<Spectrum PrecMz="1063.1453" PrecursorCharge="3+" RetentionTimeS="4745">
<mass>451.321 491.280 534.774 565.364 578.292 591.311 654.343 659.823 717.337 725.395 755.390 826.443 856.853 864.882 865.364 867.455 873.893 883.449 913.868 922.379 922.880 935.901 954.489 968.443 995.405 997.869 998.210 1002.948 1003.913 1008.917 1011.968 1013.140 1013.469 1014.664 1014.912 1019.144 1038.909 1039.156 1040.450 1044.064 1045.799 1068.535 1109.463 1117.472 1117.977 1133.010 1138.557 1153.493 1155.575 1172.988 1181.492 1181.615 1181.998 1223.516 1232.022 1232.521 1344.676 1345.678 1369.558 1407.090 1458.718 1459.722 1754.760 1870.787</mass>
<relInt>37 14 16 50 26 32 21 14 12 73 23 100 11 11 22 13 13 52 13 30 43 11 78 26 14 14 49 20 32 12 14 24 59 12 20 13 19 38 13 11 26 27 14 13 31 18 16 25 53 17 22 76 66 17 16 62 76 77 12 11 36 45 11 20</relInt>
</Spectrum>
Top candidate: [TMTpro]-ADYTQANLYNS[Phospho]EDYSNQTC[Carbamidomethyl]NK[TMTpro] (tentative); alternatively [TMTpro]-ADYTQANLYNSEDY[Phospho]SNQTC[Carbamidomethyl]NK[TMTpro] (tentative)
Observed mass: 3186.414 Da
Labelled peaks under the best match: 451.32 -> y1+; 491.28 -> b2+; 534.77 -> y6++; 565.36 -> y2+; 578.29 -> y7++; 654.34 -> b3+; 659.82 -> y8++; 717.34 -> y9++; 725.40 -> y3+; 755.39 -> b4+; 826.44 -> y4+; 865.36 -> y11++; 883.45 -> b5+; 913.87 -> y12-NH3++; 922.38 -> y12++; 922.88 -> y12++ 13C; 954.49 -> b6+; 995.41 -> y13-NH3++; 1003.91 -> y13++; 1068.54 -> b7+; 1117.47 -> y15++; 1117.98 -> y15++ 13C; 1138.56 -> y7-NH3+; 1155.58 -> y7+; 1181.62 -> b8+; 1344.68 -> b9+; 1345.68 -> b9+ 13C; 1458.72 -> b10+; 1459.72 -> b10+ 13C; 1754.76 -> b12+

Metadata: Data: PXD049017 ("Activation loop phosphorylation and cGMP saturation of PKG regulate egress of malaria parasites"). Sample organism: Plasmodium falciparum 3D7. The sample: strain: 3D7; material: schizonts; treatment: compound 2 for 2 h then washout for 15 min; extract: phosphopeptides (SMOAC TiO2 and Fe-NTA), high pH reversed-phase fraction; tmt mix: PKG-GFP control, pkg T695A and pkg T695E lines (rapamycin treated), 3 biological x 2 technical replicates; fraction: 4. Cleaved with trypsin. These are CID spectra acquired on Orbitrap Eclipse.